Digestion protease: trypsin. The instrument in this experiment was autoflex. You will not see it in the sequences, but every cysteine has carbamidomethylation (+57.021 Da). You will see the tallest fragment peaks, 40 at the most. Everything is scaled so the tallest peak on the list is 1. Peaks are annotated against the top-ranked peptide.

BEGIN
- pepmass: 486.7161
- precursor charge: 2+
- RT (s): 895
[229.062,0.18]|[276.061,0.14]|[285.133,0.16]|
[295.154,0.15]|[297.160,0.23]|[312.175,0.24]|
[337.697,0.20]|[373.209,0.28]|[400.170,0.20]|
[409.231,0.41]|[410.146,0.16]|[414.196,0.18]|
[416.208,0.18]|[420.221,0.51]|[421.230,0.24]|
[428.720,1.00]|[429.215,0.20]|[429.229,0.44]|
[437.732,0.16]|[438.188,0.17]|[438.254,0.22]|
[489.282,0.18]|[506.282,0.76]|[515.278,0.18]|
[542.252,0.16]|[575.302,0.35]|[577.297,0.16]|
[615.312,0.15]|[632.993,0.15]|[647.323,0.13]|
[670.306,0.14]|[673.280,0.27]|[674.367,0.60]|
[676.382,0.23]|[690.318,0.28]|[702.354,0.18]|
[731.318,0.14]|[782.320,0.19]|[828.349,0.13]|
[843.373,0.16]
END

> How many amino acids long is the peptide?
Residue count: 8.

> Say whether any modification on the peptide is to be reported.
Yes - phosphorylation on S4.

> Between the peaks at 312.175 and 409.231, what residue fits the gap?
The step is 97.056; proline (P) has residue mass 97.053 and matches it.

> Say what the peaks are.
312.175 = y2 +HR | 409.231 = y3 +P | 506.282 = y4 +P | 673.280 = y5 +S(ph) | 843.373 = y7 +AV | 295.154 = y2-NH3 | 575.302 = y5-H3PO4 | 674.367 = y6-H3PO4 | 337.697 = y6-H3PO4++ | 373.209 = y7-H3PO4++ | 437.732 = parent-H3PO4++

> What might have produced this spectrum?
EAVS(ph)PPHR
P(correct): 99%